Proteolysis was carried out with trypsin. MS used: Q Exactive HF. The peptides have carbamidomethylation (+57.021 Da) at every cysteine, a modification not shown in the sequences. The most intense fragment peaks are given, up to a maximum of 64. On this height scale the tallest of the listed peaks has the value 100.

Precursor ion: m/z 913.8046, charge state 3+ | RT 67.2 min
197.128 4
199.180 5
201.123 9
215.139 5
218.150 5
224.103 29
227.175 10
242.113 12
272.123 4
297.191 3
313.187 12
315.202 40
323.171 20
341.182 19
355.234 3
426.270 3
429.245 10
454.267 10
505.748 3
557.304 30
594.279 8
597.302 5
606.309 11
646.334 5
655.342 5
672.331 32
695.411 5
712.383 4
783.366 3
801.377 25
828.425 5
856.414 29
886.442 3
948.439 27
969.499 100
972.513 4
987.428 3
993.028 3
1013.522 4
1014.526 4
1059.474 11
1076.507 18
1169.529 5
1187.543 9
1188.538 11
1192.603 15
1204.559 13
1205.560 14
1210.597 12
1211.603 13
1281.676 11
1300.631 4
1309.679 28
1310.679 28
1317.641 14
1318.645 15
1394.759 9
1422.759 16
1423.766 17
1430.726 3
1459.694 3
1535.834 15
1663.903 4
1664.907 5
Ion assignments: 218.150: y2; 315.202: y3; 429.245: y4; 557.304: y6; 672.331: y7; 801.377: y8; 948.439: y9; 1076.507: y10; 1204.559: y11; 1317.641: y12; 1430.726: y13; 272.123: b3; 1210.597: b12; 1309.679: b13; 655.342: b13(2+); 1422.759: b14; 1535.834: b15; 1663.903: b16; 201.123: y2-17; 297.191: y3-18; 783.366: y8-18; 1059.474: y10-17; 1187.543: y11-17; 969.499: y19-17(2+); 1192.603: b12-18; 646.334: b13-18(2+); 1281.676: a13; 1394.759: a14; 199.180: internal IL-28; 227.175: internal IL; 355.234: internal ILQ; 1188.538: y11-17 M+1; 1205.560: y11 M+1; 1211.603: b12 M+1; 1310.679: b13 M+1; 1318.645: y12 M+1; 1423.766: b14 M+1; 1664.907: b16 M+1
Call: AAEELRDSIPGAVILQQFEN[+0.9840]GANPAK (99%)
PTMs: deamidation on N20
Calculated mass: 2738.3875 Da
Backbone bonds with an ion: 13 of 25
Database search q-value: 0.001
Measured neutral mass: 2738.392 Da